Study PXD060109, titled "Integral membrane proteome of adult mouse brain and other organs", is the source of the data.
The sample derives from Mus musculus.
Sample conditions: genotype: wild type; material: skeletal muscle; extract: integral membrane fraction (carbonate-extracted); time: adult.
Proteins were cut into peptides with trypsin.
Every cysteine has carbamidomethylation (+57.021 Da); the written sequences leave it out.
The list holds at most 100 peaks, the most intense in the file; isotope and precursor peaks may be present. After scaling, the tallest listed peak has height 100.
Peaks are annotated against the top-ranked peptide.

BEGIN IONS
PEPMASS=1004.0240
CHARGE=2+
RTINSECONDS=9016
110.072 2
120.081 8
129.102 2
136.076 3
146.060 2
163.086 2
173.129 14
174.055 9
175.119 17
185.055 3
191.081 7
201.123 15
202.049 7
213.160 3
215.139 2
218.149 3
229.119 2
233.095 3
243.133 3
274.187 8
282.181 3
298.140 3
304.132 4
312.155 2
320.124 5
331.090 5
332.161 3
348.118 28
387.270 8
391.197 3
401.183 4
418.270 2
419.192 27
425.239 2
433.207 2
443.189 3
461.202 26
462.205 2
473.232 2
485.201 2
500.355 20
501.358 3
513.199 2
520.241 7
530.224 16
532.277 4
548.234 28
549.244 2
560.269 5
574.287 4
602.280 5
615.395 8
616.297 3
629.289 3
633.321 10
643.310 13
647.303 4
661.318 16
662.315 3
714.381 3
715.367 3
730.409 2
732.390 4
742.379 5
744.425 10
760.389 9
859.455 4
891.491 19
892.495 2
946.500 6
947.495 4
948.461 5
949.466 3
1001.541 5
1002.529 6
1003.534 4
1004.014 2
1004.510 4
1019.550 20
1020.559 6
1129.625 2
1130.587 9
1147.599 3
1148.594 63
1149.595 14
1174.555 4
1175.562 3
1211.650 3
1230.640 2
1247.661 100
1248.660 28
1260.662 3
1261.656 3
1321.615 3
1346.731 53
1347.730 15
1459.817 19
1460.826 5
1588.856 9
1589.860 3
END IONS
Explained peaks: 175.119 y1+, 274.187 y2+, 387.270 y3+, 500.355 y4+, 744.425 y6+, 891.491 y7+, 1019.550 y8+, 1148.594 y9+, 1247.661 y10+, 1346.731 y11+, 1459.817 y12+, 730.409 y12++, 1588.856 y13+, 201.123 b2+, 419.192 b3+, 548.234 b4+, 661.318 b5+, 760.389 b6+, 859.455 b7+, 1001.541 y8-H2O+, 1130.587 y9-H2O+, 1230.640 y10-NH3+, 401.183 b3-H2O+, 530.224 b4-H2O+, 643.310 b5-H2O+, 742.379 b6-H2O+, 173.129 a2+, 391.197 a3+, 520.241 a4+, 633.321 a5+, 732.390 a6+, 213.160 internal-LV, 215.139 internal-EL-CO, 229.119 internal-VE, 243.133 internal-EL, 320.124 internal-W[+31.9898]E-CO, 332.161 internal-LW[+31.9898], 348.118 internal-W[+31.9898]E, 443.189 internal-LW[+31.9898]E-H2O, 461.202 internal-LW[+31.9898]E, 560.269 internal-W[+31.9898]ELV, 574.287 internal-LW[+31.9898]EL, 120.081 F immonium, 462.205 internal-LW[+31.9898]E isotope, 501.358 y4+ isotope, 892.495 y7+ isotope, 1020.559 y8+ isotope, 1149.595 y9+ isotope, 1248.660 y10+ isotope, 1347.730 y11+ isotope, 1460.826 y12+ isotope, 1589.860 y13+ isotope
Proposed peptides:
1) SLW[+31.9898]ELVVEQFEDLLVR (confidence 0.90)
Precursor error: -1.3 ppm; Explained intensity: 81%; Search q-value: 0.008; Order not fixed by the main ion series: S1-L2, E11-D12